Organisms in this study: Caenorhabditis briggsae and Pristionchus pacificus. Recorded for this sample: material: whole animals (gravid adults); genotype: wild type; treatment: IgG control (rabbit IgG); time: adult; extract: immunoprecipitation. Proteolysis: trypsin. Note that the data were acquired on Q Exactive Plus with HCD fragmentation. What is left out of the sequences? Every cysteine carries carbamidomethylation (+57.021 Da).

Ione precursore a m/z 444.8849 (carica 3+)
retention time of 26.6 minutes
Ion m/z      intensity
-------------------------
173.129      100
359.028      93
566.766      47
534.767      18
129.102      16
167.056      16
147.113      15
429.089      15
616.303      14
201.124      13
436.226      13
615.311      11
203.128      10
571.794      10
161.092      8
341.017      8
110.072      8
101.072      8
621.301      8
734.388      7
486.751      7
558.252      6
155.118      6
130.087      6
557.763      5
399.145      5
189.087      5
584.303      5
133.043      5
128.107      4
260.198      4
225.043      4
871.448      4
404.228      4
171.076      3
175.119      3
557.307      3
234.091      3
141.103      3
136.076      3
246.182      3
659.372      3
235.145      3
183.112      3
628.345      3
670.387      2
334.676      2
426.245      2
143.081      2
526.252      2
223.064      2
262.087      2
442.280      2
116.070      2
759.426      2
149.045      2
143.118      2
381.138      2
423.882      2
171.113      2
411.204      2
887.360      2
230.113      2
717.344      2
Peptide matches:
1. TVCTHINNM[Oxidation]VK (99%)
Monoisotopic mass: 1331.6326 Da
Matched intensity: 56%
Observed mass: 1331.633 Da
Annotation:
  173.129 a2
  566.766 y9²⁺
  534.767 y9-CH4SO²⁺
  129.102 y1-H2O
  147.113 y1
  616.303 y10²⁺
  201.124 b2
  436.226 y7²⁺
  110.072 imm(H)
  621.301 y5
  734.388 y6
  486.751 y8²⁺
  558.252 y9-NH3²⁺
  130.087 y1-NH3
  557.763 y9-H2O²⁺
  399.145 internal CTH
  584.303 y10-CH4SO²⁺
  133.043 imm(C(cam))
  871.448 y7
  404.228 y7-CH4SO²⁺
  557.307 y5-CH4SO
  234.091 internal CT-CO
  246.182 y2
  183.112 b2-H2O
  670.387 y6-CH4SO
  262.087 internal CT
  381.138 internal CTH-H2O
  411.204 y10³⁺